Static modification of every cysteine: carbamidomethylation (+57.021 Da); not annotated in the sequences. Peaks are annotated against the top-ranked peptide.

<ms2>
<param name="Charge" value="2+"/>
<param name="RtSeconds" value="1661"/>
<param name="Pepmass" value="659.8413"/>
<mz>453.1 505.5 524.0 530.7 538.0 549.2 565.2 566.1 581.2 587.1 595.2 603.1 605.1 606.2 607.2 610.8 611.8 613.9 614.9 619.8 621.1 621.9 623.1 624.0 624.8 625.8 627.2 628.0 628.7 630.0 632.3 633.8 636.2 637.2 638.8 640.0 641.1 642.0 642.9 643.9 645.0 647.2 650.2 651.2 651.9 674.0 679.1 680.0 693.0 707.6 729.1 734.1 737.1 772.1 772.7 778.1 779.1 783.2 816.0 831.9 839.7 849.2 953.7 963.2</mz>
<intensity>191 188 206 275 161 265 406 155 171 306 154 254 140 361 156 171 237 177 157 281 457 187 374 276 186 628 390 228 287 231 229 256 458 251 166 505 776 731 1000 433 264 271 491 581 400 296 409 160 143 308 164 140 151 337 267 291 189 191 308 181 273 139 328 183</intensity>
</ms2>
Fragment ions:
565.2: y5
679.1: y6
778.1: y7
849.2: y8
963.2: y9
640.0: b8
453.1: b6-NH3
524.0: b7-NH3
737.1: b9-NH3
566.1: y5+i
680.0: y6+i
779.1: y7+i
Plausible peptides:
* LGGGANAVNPGYTK (70%)

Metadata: The sample was digested using trypsin. Fragment ions were generated by CID. Fragments were measured at unit resolution, so match them within 0.5 m/z.